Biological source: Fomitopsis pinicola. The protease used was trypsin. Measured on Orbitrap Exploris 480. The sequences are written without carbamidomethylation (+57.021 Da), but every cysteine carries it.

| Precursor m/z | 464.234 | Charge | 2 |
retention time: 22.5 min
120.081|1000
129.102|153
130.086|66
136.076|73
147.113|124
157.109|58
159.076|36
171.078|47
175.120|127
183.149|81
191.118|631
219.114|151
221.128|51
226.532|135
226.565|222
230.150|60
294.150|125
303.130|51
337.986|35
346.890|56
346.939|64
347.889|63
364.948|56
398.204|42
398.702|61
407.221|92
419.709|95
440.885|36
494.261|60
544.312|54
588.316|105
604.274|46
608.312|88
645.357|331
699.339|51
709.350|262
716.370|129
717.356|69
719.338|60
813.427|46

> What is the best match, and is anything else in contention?
AFTNSLM(+15.99)K [0.99]

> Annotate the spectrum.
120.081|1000 imm. F
129.102|153 y1-H2O
130.086|66 y1-NH3
136.076|73 ?
147.113|124 y1
157.109|58 ?
159.076|36 ?
171.078|47 ?
175.120|127 ?
183.149|81 ?
191.118|631 a2
219.114|151 b2
221.128|51 ?
226.532|135 ?
226.565|222 ?
230.150|60 y2-CH4SO
294.150|125 y2
303.130|51 int(TNS)
337.986|35 ?
346.890|56 ?
346.939|64 ?
347.889|63 ?
364.948|56 ?
398.204|42 ?
398.702|61 ?
407.221|92 ?
419.709|95 y7-H2O²⁺
440.885|36 ?
494.261|60 y4
544.312|54 y5-CH4SO
588.316|105 ?
604.274|46 ?
608.312|88 y5
645.357|331 y6-CH4SO
699.339|51 ?
709.350|262 y6
716.370|129 ?
717.356|69 b7-CH4SO
719.338|60 ?
813.427|46 ?